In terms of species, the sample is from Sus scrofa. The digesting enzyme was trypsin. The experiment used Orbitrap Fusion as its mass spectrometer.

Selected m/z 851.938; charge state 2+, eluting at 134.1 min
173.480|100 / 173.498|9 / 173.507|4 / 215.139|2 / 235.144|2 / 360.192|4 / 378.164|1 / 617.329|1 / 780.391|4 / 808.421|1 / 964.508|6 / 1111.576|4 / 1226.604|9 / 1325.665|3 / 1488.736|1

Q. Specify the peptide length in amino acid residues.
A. Residue count: 14.

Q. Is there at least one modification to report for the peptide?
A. No, there is none to report.

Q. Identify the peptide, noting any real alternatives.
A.
#1 LTYVDFLAYDVLDR - 99%

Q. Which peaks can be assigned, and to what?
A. 617.329 is y5; 780.391 is y6; 964.508 is y8; 1111.576 is y9; 1226.604 is y10; 1325.665 is y11; 1488.736 is y12; 215.139 is b2; 360.192 is b3-H2O; 378.164 is int YVD

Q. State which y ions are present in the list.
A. y5, y6, y8, y9, y10, y11 and y12.